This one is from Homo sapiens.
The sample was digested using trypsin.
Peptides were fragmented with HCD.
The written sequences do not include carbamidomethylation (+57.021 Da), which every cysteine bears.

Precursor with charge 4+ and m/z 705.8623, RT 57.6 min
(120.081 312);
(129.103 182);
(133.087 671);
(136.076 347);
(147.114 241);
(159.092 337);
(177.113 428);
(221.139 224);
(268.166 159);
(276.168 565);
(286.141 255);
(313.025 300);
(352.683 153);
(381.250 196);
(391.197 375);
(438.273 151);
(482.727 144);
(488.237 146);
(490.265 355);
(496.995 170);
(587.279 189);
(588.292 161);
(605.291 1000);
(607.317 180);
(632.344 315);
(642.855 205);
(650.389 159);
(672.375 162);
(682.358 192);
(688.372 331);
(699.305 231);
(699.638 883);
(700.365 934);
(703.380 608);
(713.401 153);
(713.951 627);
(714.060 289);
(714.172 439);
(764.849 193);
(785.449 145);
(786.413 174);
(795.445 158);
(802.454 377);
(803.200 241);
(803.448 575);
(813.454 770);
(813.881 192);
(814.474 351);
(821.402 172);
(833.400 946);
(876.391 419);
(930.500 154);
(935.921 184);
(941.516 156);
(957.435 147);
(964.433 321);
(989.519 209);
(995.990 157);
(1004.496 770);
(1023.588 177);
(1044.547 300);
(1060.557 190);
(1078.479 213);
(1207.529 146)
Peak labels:
- y2, 276.168
- y3, 391.197
- y4, 490.265
- y5, 605.291
- y6^2, 352.683
- y7, 833.400
- y8, 964.433
- y8^2, 482.727
- y9, 1078.479
- y10, 1207.529
- y17^2, 1004.496
- b3, 286.141
- b6, 587.279
- b7, 700.365
- b8, 813.454
- b10, 1023.588
- y17-17^2, 995.990
- b7-18, 682.358
- b8-18, 795.445
- a7, 672.375
- int PGL, 268.166
- int PGLI, 381.250
- int PILN, 438.273
- int PILNSY, 688.372
- imm. F, 120.081
- imm. Y, 136.076
Peptide: EGVFPGLIPILNSYLENMEVDVDTR
Confidence: high, 99%
Runners-up: none found
Modifications: none; Formula: C126H198N30O41S; Monoisotopic mass: 2819.4051 Da; Mass error: +5.3 ppm; Explained intensity: 46%; Protein: Glutamate--cysteine ligase catalytic subunit (GCLC, P48506); Location: 528-552; Organism: Homo sapiens; Measured neutral mass: 2819.420 Da